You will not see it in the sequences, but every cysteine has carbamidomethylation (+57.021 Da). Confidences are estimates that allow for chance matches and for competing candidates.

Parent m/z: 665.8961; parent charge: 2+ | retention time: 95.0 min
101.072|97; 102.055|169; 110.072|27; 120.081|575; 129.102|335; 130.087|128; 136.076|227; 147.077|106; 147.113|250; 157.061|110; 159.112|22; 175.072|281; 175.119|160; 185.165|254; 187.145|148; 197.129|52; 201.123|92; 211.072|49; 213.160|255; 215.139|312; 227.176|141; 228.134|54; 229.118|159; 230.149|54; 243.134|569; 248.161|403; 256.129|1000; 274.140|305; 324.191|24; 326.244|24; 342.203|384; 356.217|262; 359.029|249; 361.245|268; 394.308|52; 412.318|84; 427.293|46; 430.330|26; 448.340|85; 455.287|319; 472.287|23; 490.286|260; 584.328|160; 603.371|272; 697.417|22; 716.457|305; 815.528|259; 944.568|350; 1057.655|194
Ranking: {"SSVLEVLLEITK": 0.99}
Modified residues: none; Calculated mass: 1329.7755 Da; Share of listed intensity explained: 80%; Backbone bonds with an ion: 10 of 11; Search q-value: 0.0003; Measured neutral mass: 1329.778 Da; Residues the ladder does not order: none
Interpreted peaks:
101.072|97 (n/a); 102.055|169 (immonium E); 110.072|27 (n/a); 120.081|575 (n/a); 129.102|335 (y1-H2O); 130.087|128 (y1-NH3); 136.076|227 (n/a); 147.077|106 (a2); 147.113|250 (y1); 157.061|110 (b2-H2O); 159.112|22 (n/a); 175.072|281 (b2); 175.119|160 (n/a); 185.165|254 (internal VL-CO); 187.145|148 (internal IT-CO); 197.129|52 (internal IT-H2O); 201.123|92 (internal EV-CO); 211.072|49 (n/a); 213.160|255 (internal VL); 215.139|312 (internal IT); 227.176|141 (internal LL); 228.134|54 (n/a); 229.118|159 (internal EV); 230.149|54 (y2-H2O); 243.134|569 (internal LE); 248.161|403 (y2); 256.129|1000 (b3-H2O); 274.140|305 (b3); 324.191|24 (internal VLE-H2O); 326.244|24 (internal VLL); 342.203|384 (internal VLE); 356.217|262 (internal LLE); 359.029|249 (n/a); 361.245|268 (y3); 394.308|52 (n/a); 412.318|84 (n/a); 427.293|46 (n/a); 430.330|26 (n/a); 448.340|85 (n/a); 455.287|319 (internal LEVL); 472.287|23 (n/a); 490.286|260 (y4); 584.328|160 (n/a); 603.371|272 (y5); 697.417|22 (n/a); 716.457|305 (y6); 815.528|259 (y7); 944.568|350 (y8); 1057.655|194 (y9)

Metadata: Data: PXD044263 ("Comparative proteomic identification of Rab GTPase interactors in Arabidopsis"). Species: Arabidopsis thaliana. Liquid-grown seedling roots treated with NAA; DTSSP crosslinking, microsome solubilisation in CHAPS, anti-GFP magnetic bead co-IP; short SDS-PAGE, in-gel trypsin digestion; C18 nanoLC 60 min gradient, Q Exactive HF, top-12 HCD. Conditions of this sample: strain: Col-0; material: roots; treatment: naphthyl acetic acid; dose: 5 µM; time: 3 days after treatment (17 days growth); medium: 0.3x Murashige and Skoog, 1% sucrose, liquid; extract: anti-GFP co-immunoprecipitation of crosslinked microsomes. Proteins were cut into peptides with trypsin.